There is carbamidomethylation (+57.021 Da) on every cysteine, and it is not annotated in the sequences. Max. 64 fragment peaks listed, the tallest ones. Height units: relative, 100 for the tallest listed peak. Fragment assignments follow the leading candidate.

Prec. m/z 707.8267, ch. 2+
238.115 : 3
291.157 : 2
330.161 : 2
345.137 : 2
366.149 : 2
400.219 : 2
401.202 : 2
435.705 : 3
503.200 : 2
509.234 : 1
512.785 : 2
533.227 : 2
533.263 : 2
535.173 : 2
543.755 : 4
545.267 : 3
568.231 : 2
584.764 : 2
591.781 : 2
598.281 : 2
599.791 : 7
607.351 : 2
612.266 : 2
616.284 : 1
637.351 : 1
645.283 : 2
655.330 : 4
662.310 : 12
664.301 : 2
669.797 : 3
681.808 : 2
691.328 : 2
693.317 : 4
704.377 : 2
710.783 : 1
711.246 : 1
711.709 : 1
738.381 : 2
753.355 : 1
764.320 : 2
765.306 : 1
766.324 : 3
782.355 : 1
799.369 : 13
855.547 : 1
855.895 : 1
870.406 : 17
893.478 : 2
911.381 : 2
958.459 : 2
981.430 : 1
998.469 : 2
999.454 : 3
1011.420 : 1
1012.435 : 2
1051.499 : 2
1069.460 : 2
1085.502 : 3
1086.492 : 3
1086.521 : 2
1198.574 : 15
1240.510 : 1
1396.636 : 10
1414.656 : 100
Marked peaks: 533.263 = y4, 662.310 = y5 +E, 799.369 = y6 +H, 870.406 = y7 +A, 435.705 = y7++, 998.469 = y8 +Q, 1085.502 = y9 +S, 1198.574 = y10 +L, 599.791 = y10++, 330.161 = b3 +SEL, 545.267 = b5 +SQ, 616.284 = b6 +A, 753.355 = b7 +H, 1011.420 = b9 +EE, 645.283 = y5-NH3, 782.355 = y6-NH3, 981.430 = y8-NH3, 598.281 = b6-H2O, 612.266 = b11-NH3++, 1414.656 = parent, 400.219 = internal LSQA
Sequences that fit: {"SELSQAHEETQR": 0.99}
Formula: C56H91N19O24 | Theoretical neutral mass: 1413.6484 Da | Protein's organism: Mus musculus | Measured neutral mass: 1413.639 Da | Termini: one end was not made by the enzyme | Residues whose order the peaks leave open: S1-E2, T10-R12

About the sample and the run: The material is from Mus musculus. Experimental condition: method: nanoLC-MS/MS, timsTOF Pro. The proteins underwent trypsin digestion.